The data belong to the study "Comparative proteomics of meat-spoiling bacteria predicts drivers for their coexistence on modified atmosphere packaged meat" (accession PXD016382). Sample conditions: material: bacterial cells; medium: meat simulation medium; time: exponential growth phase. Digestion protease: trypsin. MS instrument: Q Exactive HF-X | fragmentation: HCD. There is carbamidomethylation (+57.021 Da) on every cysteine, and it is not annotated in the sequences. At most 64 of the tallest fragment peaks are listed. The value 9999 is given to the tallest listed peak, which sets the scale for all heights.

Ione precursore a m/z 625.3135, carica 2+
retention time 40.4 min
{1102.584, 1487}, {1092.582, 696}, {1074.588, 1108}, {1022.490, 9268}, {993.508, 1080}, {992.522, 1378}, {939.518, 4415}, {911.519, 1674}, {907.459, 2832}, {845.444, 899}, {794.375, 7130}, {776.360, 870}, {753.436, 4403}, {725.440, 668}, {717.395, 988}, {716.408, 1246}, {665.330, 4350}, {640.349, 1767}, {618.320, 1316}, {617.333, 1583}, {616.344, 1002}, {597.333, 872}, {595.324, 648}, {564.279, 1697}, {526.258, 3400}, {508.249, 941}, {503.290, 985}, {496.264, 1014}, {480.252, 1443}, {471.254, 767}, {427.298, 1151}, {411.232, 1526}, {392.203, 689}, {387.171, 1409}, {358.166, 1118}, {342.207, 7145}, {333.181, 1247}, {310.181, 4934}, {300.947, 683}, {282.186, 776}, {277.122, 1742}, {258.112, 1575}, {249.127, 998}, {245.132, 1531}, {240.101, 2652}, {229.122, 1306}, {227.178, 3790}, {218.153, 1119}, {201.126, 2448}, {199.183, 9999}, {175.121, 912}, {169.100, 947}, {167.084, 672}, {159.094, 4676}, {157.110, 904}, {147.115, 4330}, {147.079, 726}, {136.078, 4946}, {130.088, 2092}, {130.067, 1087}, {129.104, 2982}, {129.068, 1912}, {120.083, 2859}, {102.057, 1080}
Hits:
  EQFEVNGIDAK (very strong)
Modified residues: none
Calculated mass: 1248.5986 Da
Species: Carnobacterium divergens
Measured neutral mass: 1248.612 Da
Order not shown by the fragments: E1-Q2, G7-I8
Assignments:
a1: 102.06
F immonium: 120.08
y1-H2O: 129.10
y1-NH3: 130.09
y1: 147.12
y2-NH3: 201.13
y2: 218.15
b2-H2O: 240.10
b2: 258.11
y3: 333.18
b3-H2O: 387.17
y5: 503.29
y6: 617.33
y7: 716.41
y8: 845.44
y9: 992.52
Probable second peptide in the scan: LLDIETSNTSR, 2+, precursor 624.83. Ions: y1 175.12, b2 227.18, b3 342.21, y5 564.28, y6 665.33, y7 794.38, y8 907.46, y9 1022.49